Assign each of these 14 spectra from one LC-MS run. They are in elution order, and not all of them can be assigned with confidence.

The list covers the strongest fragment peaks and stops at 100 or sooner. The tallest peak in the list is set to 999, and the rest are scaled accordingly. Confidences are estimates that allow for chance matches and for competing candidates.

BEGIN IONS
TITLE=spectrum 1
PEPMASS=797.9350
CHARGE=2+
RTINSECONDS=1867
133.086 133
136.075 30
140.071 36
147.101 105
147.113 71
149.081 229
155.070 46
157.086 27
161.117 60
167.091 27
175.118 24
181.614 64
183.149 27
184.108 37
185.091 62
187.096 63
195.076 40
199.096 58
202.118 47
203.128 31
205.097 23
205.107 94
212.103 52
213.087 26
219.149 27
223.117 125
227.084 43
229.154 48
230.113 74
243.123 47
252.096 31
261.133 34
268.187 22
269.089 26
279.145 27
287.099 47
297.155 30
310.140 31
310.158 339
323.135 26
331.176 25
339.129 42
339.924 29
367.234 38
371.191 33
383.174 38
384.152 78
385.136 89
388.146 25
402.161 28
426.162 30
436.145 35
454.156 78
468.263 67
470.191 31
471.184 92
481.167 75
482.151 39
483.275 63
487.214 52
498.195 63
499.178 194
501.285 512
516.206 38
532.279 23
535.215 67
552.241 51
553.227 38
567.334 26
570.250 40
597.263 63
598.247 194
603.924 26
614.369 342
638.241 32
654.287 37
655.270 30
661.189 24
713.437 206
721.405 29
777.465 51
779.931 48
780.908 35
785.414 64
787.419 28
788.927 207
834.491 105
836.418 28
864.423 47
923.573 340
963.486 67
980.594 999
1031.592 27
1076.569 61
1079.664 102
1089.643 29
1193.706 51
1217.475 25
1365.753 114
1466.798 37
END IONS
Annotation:
  147.11 y1 +K
  501.29 y2 +K(bio)
  614.37 y3 +I
  713.44 y4 +V
  923.57 y6 +PI
  980.59 y7 +G
  1079.66 y8 +V
  1193.71 y9 +N
  1365.75 y11 +GD
  1466.80 y12 +T
  230.11 b2 +QT
  402.16 b4 +GD
  516.21 b5 +N
  483.28 y2-18
  212.10 b2-18
  213.09 b2-17
  384.15 b4-18
  385.14 b4-17
  498.20 b5-18
  499.18 b5-17
  597.26 b6-18
  598.25 b6-17
  654.29 b7-18
  655.27 b7-17
  864.42 b9-18
  963.49 b10-18
  1076.57 b11-18
  202.12 a2
  788.93 prec-18(2+)
  287.10 internal-GDN
  367.23 internal-VGPI
  388.15 internal-TGDN
  468.26 internal-IK(bio)
  567.33 internal-VIK(bio)
  777.47 internal-PIVIK(bio)
Top candidate: QTGDNVGPIVIK(bio)K (prob. 0.90)
Error: +0.4 ppm
Matched intensity: 57%
Protein: CDGSH iron-sulfur domain protein (Cisd, Q9VAM6)

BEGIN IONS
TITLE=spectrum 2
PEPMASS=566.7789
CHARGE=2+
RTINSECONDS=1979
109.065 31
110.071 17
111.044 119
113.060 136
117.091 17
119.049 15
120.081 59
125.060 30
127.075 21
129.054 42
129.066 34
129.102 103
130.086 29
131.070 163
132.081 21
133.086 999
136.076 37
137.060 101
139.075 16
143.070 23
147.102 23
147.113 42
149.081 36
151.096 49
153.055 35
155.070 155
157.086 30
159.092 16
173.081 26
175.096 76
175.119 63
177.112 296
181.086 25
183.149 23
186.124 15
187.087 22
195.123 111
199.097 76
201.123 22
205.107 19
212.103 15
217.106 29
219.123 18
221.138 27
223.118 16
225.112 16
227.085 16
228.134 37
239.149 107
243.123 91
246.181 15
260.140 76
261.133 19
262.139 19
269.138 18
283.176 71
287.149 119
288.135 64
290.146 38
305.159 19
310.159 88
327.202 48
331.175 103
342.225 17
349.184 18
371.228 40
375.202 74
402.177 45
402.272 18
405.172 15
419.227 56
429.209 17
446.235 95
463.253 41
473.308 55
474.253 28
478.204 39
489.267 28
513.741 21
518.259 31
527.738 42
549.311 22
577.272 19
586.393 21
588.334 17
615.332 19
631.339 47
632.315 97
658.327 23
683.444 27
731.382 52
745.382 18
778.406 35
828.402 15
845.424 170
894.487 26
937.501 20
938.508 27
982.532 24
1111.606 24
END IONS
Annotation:
  175.12 y1 +R
  349.18 y3 +SS
  446.24 y4 +P
  632.32 y5 +W
  731.38 y6 +V
  845.42 y7 +N
  288.14 b2 +TW
  402.18 b3 +N
  331.18 y3-18
  429.21 y4-17
  828.40 y7-17
  260.14 a2
  159.09 immonium W
Top candidate: TWNVWPSSR (prob. 0.90)
Error: -2.6 ppm
Matched intensity: 15%
Protein: Protein transport protein SEC23 (Sec23, A0A0B4K5Z8)

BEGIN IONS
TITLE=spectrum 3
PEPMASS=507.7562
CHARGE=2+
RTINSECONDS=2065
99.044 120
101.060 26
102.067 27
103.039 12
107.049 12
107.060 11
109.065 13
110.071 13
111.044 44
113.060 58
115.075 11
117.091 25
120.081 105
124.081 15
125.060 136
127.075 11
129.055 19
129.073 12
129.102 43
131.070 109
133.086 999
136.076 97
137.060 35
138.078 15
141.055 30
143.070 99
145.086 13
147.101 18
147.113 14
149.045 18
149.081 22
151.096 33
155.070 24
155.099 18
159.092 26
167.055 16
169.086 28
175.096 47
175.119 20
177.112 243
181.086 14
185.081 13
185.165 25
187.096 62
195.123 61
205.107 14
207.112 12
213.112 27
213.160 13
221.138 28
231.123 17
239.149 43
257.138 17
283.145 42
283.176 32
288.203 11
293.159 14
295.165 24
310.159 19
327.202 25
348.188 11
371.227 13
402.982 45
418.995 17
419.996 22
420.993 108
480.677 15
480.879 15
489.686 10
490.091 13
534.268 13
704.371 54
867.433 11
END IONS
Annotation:
  147.11 y1 +K
  348.19 y3 +NS
  534.27 y4 +W
  704.37 y6 +GL
  867.43 y7 +Y
  129.10 y1-18
  283.15 a2
  120.08 immonium F
  136.08 immonium Y
  159.09 immonium W
Top candidate: FYGLWNSK (prob. 0.75)

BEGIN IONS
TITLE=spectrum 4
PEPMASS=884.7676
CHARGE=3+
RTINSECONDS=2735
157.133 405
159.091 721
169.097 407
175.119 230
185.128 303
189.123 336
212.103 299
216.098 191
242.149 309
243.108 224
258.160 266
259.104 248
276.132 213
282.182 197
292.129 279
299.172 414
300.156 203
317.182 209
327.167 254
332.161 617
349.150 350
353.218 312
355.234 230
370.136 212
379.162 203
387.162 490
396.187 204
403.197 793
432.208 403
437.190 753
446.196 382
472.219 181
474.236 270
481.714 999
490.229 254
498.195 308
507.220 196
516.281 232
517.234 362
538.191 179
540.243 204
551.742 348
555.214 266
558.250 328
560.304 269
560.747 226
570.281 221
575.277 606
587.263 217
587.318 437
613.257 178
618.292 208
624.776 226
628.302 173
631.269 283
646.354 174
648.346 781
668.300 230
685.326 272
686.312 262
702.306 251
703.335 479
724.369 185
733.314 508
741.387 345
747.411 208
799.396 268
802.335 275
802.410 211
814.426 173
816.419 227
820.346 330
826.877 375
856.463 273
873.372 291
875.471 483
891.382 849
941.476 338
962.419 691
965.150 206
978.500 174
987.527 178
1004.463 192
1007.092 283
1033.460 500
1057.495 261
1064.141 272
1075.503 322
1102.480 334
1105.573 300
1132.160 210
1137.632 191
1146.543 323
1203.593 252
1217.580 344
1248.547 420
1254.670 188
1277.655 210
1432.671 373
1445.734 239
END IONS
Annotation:
  189.12 y2 +GL
  317.18 y3 +Q
  575.28 y6 +SGN
  703.34 y7 +Q
  816.42 y8 +L
  1277.66 y12
  185.13 b2 +AL
  282.18 b3 +P
  353.22 b4 +A
  516.28 b5 +Y
  587.32 b6 +A
  802.41 b9 +SGA
  1004.46 b11 +DS
  1075.50 b12 +A
  1146.54 b13 +A
  1217.58 b14 +A
  1432.67 b17 +SAG
  299.17 y3-18
  300.16 y3-17
  558.25 y6-17
  685.33 y7-18
  686.31 y7-17
  799.40 y8-17
  1203.59 y11-17
  1057.50 b12-18
  157.13 a2
  216.10 internal-ASG
  259.10 internal-SGN
  292.13 internal-AGY
  332.16 internal-PAY
  349.15 internal-GYQ
  355.23 internal-QLL
  379.16 internal-YASG
  387.16 internal-QSGN
  403.20 internal-PAYA
  490.23 internal-PAYAS
Top candidate: ALPAYASGADSAAASAGYQLLQSGNQGL (prob. 0.99)
Error: -0.7 ppm
Matched intensity: 36%

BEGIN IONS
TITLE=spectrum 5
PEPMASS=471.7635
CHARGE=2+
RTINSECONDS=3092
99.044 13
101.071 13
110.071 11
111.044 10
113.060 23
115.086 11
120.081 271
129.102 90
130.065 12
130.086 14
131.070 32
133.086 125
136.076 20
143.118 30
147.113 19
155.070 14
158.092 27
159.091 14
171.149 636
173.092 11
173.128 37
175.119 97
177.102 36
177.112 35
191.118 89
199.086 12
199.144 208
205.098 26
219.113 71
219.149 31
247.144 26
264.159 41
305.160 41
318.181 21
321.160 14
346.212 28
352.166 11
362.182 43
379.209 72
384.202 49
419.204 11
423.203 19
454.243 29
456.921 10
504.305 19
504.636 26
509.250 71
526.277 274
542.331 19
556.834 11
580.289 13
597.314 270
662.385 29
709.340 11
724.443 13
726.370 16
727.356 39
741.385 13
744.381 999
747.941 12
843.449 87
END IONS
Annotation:
  175.12 y1 +R
  379.21 y3 +GF
  526.28 y4 +F
  597.31 y5 +A
  744.38 y6 +F
  843.45 y7 +V
  199.14 b2 +VV
  346.21 b3 +F
  158.09 y1-17
  305.16 y2-17
  362.18 y3-17
  509.25 y4-17
  580.29 y5-17
  727.36 y6-17
  171.15 a2
  177.10 internal-FG-28
  191.12 internal-FA-28
  205.10 internal-FG
  219.11 internal-FA
  219.15 internal-VF-28
  247.14 internal-VF
  318.18 internal-VFA
  352.17 internal-FGF
  423.20 internal-FAFG
  120.08 immonium F
Top candidate: VVFAFGFR (prob. 0.99)
Error: +0.1 ppm
Matched intensity: 80%
Protein: 40S ribosomal protein S24 (RpS24, Q9W229)

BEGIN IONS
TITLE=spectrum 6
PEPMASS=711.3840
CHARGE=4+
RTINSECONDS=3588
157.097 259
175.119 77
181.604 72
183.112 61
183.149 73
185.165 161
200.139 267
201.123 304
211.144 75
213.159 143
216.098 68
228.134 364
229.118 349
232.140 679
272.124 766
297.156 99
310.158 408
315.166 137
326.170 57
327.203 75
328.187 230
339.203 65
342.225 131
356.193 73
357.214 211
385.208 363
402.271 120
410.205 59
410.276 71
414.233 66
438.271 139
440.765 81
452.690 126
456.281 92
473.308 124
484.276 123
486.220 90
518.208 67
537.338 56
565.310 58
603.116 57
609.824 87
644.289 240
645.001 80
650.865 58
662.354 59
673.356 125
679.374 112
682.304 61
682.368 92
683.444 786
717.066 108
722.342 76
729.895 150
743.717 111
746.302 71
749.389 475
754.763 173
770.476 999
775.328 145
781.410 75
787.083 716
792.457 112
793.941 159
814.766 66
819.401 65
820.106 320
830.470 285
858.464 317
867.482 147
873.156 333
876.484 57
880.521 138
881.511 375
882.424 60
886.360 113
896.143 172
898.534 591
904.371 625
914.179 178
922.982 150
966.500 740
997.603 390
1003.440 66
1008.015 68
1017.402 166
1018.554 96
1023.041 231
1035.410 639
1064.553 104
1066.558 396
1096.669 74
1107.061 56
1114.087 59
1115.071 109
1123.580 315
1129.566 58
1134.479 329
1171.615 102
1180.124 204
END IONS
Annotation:
  175.12 y1 +R
  232.14 y2 +G
  673.36 y12(2+)
  729.90 y13(2+) +L
  793.94 y14(2+) +K
  858.46 y15(2+) +E
  922.98 y16(2+) +E
  966.50 y17(2+) +S
  1023.04 y18(2+) +L
  682.37 y18(3+)
  1066.56 y19(2+) +S
  1123.58 y20(2+) +N
  749.39 y20(3+)
  1180.12 y21(2+) +L
  787.08 y21(3+)
  820.11 y22(3+) +V
  896.14 y24(3+) +DL
  157.10 b2 +GV
  272.12 b3 +D
  385.21 b4 +L
  484.28 b5 +V
  1115.07 y20-17(2+)
  1171.62 y21-17(2+)
  781.41 b8-17
  1018.55 b19-17(2+)
  357.21 a4
  456.28 a5
  297.16 internal-LNS-18
  315.17 internal-LNS
  327.20 internal-VLN
  328.19 internal-VDL
  414.23 internal-VLNS
Top candidate: GVDLVLNSLSEEKLQASIRC(cam)LGLN(deam)GR (prob. 0.95)
Error: +1.8 ppm
Matched intensity: 40%
Protein: Fatty acid synthase (FASN1, B7Z001)

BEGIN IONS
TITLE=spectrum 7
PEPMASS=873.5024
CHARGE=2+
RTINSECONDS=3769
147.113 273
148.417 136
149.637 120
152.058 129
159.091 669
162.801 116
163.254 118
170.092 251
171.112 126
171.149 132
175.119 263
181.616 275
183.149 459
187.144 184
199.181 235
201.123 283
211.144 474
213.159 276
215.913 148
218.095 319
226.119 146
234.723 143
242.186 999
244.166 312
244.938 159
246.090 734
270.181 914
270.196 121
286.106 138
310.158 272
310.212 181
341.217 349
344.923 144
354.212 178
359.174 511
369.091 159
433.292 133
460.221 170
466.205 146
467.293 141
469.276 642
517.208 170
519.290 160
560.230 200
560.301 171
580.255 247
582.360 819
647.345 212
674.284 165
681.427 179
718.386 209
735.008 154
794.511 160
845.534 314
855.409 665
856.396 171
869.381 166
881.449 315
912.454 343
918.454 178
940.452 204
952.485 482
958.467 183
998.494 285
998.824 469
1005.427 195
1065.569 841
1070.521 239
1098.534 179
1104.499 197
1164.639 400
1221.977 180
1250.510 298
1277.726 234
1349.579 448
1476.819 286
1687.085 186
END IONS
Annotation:
  147.11 y1 +K
  244.17 y2 +P
  519.29 y4 +FQ
  647.35 y5 +Q
  718.39 y6 +A
  881.45 y7 +Y
  952.49 y8 +A
  1065.57 y9 +I
  1164.64 y10 +V
  1277.73 y11 +L
  1476.82 y13 +AQ
  270.18 b2 +(cam)-VL
  341.22 b3 +A
  469.28 b4 +Q
  582.36 b5 +L
  681.43 b6 +V
  794.51 b7 +I
  354.21 y3-18
  242.19 a2
Top candidate: (cam)-VLAQLVIAYAQFQPK (prob. 0.65)

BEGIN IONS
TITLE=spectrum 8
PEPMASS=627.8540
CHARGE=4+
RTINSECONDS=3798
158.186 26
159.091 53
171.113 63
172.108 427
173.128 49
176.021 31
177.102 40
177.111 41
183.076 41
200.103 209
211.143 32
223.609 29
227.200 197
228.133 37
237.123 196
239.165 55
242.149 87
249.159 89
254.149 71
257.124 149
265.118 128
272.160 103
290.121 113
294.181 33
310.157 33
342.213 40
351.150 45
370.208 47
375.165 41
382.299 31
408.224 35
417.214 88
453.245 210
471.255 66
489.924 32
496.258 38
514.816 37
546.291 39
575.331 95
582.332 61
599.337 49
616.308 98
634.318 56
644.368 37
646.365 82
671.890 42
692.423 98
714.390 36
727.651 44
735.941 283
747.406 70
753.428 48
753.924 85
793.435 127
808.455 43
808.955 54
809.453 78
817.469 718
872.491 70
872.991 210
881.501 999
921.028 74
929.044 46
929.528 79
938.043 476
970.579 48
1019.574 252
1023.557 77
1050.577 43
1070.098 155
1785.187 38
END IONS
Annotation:
  249.16 y6(3+)
  692.42 y12(2+)
  735.94 y13(2+) +S
  817.47 y14(2+) +Y
  881.50 y15(2+) +Q
  938.04 y16(2+) +I
  1019.57 y17(2+) +Y
  1070.10 y18(2+) +T
  200.10 b2 +(cam)-AA
  257.12 b3 +G
  370.21 b4 +I
  471.26 b5 +T
  634.32 b6 +Y
  747.41 b7 +I
  808.96 y14-17(2+)
  872.49 y15-18(2+)
  872.99 y15-17(2+)
  929.04 y16-18(2+)
  929.53 y16-17(2+)
  453.25 b5-18
  616.31 b6-18
  172.11 a2
  342.21 a4
  171.11 internal-GI
  228.13 internal-NI
  237.12 internal-TY-28
  242.15 internal-IQ
  254.15 internal-GIT-18
  265.12 internal-TY
  272.16 internal-GIT
  809.45 y14-17(2+) isotope
Top candidate: (cam)-AAGITYIQYSNIAARILRESLK (prob. 0.40)

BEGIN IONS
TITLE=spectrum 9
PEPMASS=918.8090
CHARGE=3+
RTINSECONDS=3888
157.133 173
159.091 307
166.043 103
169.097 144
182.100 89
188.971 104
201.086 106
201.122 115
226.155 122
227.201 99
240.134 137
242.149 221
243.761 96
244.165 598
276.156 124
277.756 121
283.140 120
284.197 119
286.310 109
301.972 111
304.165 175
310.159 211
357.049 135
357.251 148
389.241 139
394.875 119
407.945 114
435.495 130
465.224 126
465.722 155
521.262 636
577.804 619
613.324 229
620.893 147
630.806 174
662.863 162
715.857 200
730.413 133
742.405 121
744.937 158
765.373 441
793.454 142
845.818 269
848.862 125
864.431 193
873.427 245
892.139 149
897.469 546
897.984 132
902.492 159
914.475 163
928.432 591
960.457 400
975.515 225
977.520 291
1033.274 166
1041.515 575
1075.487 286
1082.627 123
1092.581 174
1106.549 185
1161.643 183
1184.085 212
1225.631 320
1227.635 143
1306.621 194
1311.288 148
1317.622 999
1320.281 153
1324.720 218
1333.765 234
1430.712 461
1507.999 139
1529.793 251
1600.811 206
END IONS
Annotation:
  276.16 y2 +EK
  389.24 y3 +L
  873.43 y8
  960.46 y9 +S
  1075.49 y10 +D
  630.81 y12(2+) +GK
  1317.62 y13 +G
  1430.71 y14 +L
  715.86 y14(2+)
  1529.79 y15 +V
  1600.81 y16 +A
  765.37 b6
  928.43 b7 +Y
  1041.52 b8 +L
  521.26 b8(2+)
  577.80 b9(2+) +L
  1225.63 b10 +A
  613.32 b10(2+)
  1324.72 b11 +V
  662.86 b11(2+)
  897.98 b16(2+)
  864.43 b7-64
  977.52 b8-64
  1161.64 b10-64
  169.10 internal-PA
  242.15 internal-VAA
  283.14 internal-PAN
  284.20 internal-LAV
Top candidate: (cam)-M(ox)RYVAAYLLAVLGGKDSPANSDLEK (prob. 0.35)

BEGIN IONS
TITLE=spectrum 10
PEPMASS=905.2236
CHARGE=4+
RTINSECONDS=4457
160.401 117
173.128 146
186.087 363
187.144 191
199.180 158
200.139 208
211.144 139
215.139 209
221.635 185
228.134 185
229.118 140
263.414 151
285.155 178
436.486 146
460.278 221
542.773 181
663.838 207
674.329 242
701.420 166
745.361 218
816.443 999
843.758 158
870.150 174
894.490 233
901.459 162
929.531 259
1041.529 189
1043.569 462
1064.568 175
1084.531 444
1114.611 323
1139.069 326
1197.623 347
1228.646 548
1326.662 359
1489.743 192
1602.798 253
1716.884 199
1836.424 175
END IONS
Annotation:
  460.28 y4
  701.42 y6 +LQ
  816.44 y7 +D
  929.53 y8 +I
  1043.57 y9 +N
  1114.61 y10 +A
  1228.65 y11 +N
  1064.57 y19(2+)
  229.12 b2 +LD
  1084.53 b10
  542.77 b10(2+)
  1197.62 b11 +L
  1326.66 b12 +E
  663.84 b12(2+)
  1489.74 b13 +Y
  745.36 b13(2+)
  1602.80 b14 +L
  221.64 y4-18(2+)
  186.09 internal-GQ
  200.14 internal-LN-28
  228.13 internal-LN
Top candidate: LDNTQRVDAALEYLLKC(cam)GQSLNANIDLQALEK with an M+1 precursor (prob. 0.90)
Matched intensity: 66%
Protein: Probable glutamine--tRNA ligase (GlnRS, Q9Y105)

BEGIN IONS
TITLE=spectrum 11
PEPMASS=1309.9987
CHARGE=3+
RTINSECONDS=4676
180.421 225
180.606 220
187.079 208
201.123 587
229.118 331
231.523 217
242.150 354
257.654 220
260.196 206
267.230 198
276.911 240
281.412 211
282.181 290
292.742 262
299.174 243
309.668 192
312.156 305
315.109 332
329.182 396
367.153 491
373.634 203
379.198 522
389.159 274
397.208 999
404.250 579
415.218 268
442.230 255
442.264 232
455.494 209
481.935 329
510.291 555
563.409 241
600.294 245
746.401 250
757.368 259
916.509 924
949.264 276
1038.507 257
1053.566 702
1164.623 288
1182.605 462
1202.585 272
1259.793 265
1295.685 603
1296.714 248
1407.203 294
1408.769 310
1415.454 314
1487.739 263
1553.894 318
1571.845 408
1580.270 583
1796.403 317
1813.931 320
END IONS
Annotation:
  260.20 y2 +LK
  404.25 y4 +GS
  746.40 y7 +NLD
  916.51 y9 +GI
  1053.57 y10 +H
  1182.61 y11 +E
  1295.69 y12 +L
  1408.77 y13 +L
  1571.85 y14 +Y
  1407.20 y25(2+)
  229.12 b2 +EV
  415.22 b4 +VS
  397.21 b4-18
  510.29 b5-18
  201.12 a2
  242.15 internal-IQ
  329.18 internal-SIQ
  442.26 internal-SIQI
Top candidate: EVVSIQIGQC(cam)GIQIGNAC(cam)WELYLLEHGINLDGSLK with an M+1 precursor (prob. 0.80)

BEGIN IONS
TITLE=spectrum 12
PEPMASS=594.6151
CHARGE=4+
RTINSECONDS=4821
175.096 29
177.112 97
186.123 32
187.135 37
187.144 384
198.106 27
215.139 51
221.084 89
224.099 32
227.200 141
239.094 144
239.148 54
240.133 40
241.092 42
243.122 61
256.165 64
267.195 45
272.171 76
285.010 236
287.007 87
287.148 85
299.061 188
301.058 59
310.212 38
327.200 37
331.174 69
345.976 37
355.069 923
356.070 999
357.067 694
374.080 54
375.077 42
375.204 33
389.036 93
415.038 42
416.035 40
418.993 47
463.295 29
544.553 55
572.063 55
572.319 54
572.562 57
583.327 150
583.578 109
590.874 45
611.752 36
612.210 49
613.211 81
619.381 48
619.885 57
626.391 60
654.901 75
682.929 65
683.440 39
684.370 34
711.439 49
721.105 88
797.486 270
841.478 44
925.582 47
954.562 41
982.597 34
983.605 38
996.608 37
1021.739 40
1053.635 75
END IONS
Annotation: no assignments
Top candidate: unassigned

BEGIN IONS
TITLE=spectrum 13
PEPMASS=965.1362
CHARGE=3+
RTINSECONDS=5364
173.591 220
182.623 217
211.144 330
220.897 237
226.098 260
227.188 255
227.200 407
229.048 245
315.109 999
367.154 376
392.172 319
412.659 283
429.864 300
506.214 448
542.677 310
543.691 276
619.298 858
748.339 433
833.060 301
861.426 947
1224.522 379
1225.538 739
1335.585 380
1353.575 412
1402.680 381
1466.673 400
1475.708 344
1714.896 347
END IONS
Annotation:
  392.17 y3 +C(cam)GR
  506.21 y4 +N
  619.30 y5 +L
  748.34 y6 +E
  861.43 y7 +L
  1224.52 y10 +DTM(ox)
Top candidate: IANFSITFFGSELLQDTM(ox)LELNC(cam)GR with an M+1 precursor (prob. 0.50) / IANFSITFFGSELLQ(deam)DTM(ox)LELNC(cam)GR (prob. 0.40)
Deamidation and a 13C precursor both add about 1 Da.

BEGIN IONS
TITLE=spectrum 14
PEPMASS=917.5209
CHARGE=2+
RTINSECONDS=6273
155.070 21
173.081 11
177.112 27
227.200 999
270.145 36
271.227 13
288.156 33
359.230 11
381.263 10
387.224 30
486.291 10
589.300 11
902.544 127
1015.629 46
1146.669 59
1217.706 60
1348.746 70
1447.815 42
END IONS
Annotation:
  902.54 y8
  1015.63 y9 +L
  1146.67 y10 +M
  1217.71 y11 +A
  1348.75 y12 +M
  1447.82 y13 +V
  288.16 b3 +SSL
  387.22 b4 +V
  486.29 b5 +V
  270.15 b3-18
  359.23 a4
Top candidate: SSLVVMAMLPIIFGSIR (prob. 0.90)
Error: +0.9 ppm
Matched intensity: 32%
Protein: Signal peptide peptidase (spp, A7KX19)

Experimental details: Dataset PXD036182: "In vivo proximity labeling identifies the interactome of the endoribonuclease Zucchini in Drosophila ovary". Species: Drosophila melanogaster. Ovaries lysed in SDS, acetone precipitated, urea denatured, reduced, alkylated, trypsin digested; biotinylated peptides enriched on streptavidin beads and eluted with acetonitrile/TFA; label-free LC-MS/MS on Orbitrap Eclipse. Conditions of this sample: material: ovary; extract: streptavidin-enriched biotinylated peptides. Protease: trypsin. Mass spectrometer Orbitrap Eclipse, fragmentation HCD.